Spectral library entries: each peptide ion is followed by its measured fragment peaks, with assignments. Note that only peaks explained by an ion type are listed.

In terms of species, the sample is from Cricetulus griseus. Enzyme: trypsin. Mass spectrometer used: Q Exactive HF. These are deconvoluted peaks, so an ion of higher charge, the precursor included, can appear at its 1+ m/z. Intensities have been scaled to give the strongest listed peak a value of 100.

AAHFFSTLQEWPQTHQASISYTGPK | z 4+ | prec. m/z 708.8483
  159.091: 46.41 <imm(W)>
  226.118: 14.49 <internal-PQ>
  226.154: 5.89 <y(2)-H2O>
  239.114: 8.89 <internal-TH>
  240.097: 5.60 <internal-QE-H2O>
  244.165: 12.73 <y(2)>
  258.108: 8.76 <internal-QE>
  280.139: 19.42 <b(3)>
  285.134: 7.14 <internal-HF>
  301.187: 20.00 <y(3)>
  327.165: 10.50 <internal-PQT>
  367.174: 5.92 <internal-QTH>
  399.213: 7.93 <a(4)>
  402.235: 15.00 <y(4)>
  427.209: 20.42 <b(4)>
  464.225: 6.85 <internal-PQTH>
  546.279: 8.08 <a(5)>
  565.297: 7.87 <y(5)>
  574.276: 27.64 <b(5)>
  592.283: 11.16 <internal-PQTHQ>
  594.800: 5.57 <y(11)++>
  643.296: 5.72 <b(6)-H2O>
  652.329: 26.20 <y(6)>
  663.319: 5.34 <internal-PQTHQA>
  744.343: 35.45 <b(7)-H2O>
  762.355: 18.47 <b(7)>
  765.413: 8.97 <y(7)>
  852.444: 27.59 <y(8)>
  857.429: 15.39 <b(8)-H2O>
  875.438: 10.55 <b(8)>
  923.483: 39.04 <y(9)>
  1003.503: 8.76 <b(9)>
  1034.518: 16.32 <y(10)-NH3>
  1051.540: 26.88 <y(10)>
  1132.541: 15.34 <b(10)>
  1188.596: 24.07 <y(11)>
  1289.647: 33.91 <y(12)>
  1399.682: 12.90 <y(13)-H2O>
  1496.746: 20.29 <y(14)-H2O>
  1514.758: 100.00 <y(14)>
  1683.811: 13.45 <y(15)-NH3>
  1700.839: 18.63 <y(15)>
  1940.920: 14.26 <y(17)-NH3>
Reliability: 99%

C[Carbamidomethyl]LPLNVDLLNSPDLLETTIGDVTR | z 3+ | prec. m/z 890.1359
  171.113: 4.87 <internal-IG>
  175.119: 22.12 <y(1)>
  183.149: 11.65 <internal-LP-CO>
  185.092: 6.04 <internal-SP>
  197.128: 7.20 <internal-TI-H2O>
  199.180: 5.20 <internal-LL-CO>
  201.123: 11.90 <internal-VT>
  202.081: 4.72 <internal-NS>
  211.144: 11.83 <internal-LP>
  213.087: 16.17 <internal-PD>
  215.139: 10.28 <internal-TI>
  227.174: 6.73 <internal-LL>
  228.134: 7.67 <internal-LN>
  229.119: 7.49 <internal-DL>
  243.133: 6.87 <internal-LE>
  276.167: 16.16 <y(2)>
  286.141: 5.25 <internal-IGD>
  300.118: 7.21 <internal-SPD>
  325.187: 97.46 <internal-PLN>
  326.171: 21.19 <internal-PDL>
  329.143: 5.59 <internal-NVD>
  375.234: 43.90 <y(3)>
  424.255: 7.65 <internal-PLNV>
  490.264: 24.22 <y(4)>
  539.282: 36.25 <internal-PLNVD>
  547.283: 100.00 <y(5)>
  568.299: 6.70 <internal-PDLLE>
  581.281: 16.19 <b(5)-NH3>
  660.367: 53.27 <y(6)>
  680.343: 83.25 <b(6)-NH3>
  761.415: 39.72 <y(7)>
  795.368: 13.43 <b(7)-NH3>
  844.455: 10.90 <y(8)-H2O>
  862.463: 86.13 <y(8)>
  973.486: 27.54 <y(9)-H2O>
  991.508: 80.52 <y(9)>
  1104.594: 21.31 <y(10)>
  1217.677: 8.01 <y(11)>
  1411.741: 5.36 <y(13)-H2O>
  1429.741: 27.39 <y(13)>
Reliability: 99%

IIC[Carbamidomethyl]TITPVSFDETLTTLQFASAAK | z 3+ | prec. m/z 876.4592
  147.113: 22.57 <y(1)>
  169.133: 27.98 <internal-PV-CO>
  187.144: 14.14 <internal-TI-CO>
  197.128: 26.32 <internal-PV>
  199.180: 46.58 <a(2)>
  215.138: 21.15 <internal-TI>
  218.150: 14.62 <y(2)>
  227.175: 39.43 <b(2)>
  242.150: 12.55 <internal-LQ>
  266.150: 10.74 <internal-PVS-H2O>
  284.160: 11.14 <internal-PVS>
  289.186: 11.38 <y(3)>
  298.175: 17.41 <internal-TPV>
  350.134: 10.27 <internal-SFD>
  357.158: 47.46 <internal-IC[Carbamidomethyl]T-H2O>
  375.168: 15.50 <internal-IC[Carbamidomethyl]T>
  376.219: 45.56 <y(4)>
  387.205: 18.62 <b(3)>
  447.257: 26.44 <y(5)>
  470.245: 34.45 <b(4)-H2O>
  476.218: 13.61 <internal-C[Carbamidomethyl]TIT>
  488.258: 19.95 <b(4)>
  546.253: 23.74 <internal-PVSFD>
  583.330: 17.42 <b(5)-H2O>
  594.323: 41.72 <y(6)>
  675.296: 15.23 <internal-PVSFDE>
  702.388: 16.86 <b(6)>
  705.357: 24.02 <y(7)-NH3>
  722.383: 39.87 <y(7)>
  835.473: 26.78 <y(8)>
  936.518: 43.09 <y(9)>
  1037.551: 100.00 <y(10)>
Reliability: 99%